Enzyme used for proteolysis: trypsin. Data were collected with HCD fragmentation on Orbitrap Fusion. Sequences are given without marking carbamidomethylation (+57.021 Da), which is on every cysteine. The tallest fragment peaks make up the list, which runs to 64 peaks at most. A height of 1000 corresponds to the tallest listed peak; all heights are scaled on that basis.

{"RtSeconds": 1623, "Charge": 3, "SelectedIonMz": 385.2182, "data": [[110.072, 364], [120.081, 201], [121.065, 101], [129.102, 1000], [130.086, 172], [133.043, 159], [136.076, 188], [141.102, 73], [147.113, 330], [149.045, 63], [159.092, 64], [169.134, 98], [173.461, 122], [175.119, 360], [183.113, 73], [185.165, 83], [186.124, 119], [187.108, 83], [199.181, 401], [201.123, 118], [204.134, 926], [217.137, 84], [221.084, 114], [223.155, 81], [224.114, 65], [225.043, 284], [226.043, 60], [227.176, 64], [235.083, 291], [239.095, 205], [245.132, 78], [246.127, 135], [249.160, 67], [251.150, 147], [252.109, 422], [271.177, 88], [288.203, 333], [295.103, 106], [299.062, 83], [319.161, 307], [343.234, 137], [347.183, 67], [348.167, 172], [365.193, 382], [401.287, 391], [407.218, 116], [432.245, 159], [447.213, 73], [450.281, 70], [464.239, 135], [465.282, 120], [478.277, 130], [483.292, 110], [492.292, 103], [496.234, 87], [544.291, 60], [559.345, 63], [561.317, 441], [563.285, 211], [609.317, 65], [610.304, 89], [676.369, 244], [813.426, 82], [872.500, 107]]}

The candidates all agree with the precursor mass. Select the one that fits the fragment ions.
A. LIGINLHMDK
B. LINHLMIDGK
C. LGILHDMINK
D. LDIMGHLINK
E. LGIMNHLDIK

B fits best. Matching b and y ions: 3 for A, 11 for B, 1 for C, 1 for D and 1 for E.

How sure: confident
Peak identities:
Imm-H	110.07
y1-H2O	129.10
y1-NH3	130.09
y1	147.11
y2-H2O	186.12
y2-NH3	187.11
a2	199.18
y2	204.13
b2	227.18
y3	319.16
internal INH	365.19
y7²⁺	407.22
y4	432.25
a4	450.28
y8²⁺	464.24
b4	478.28
internal NHLM	496.23
y5	563.29
y6	676.37
y7	813.43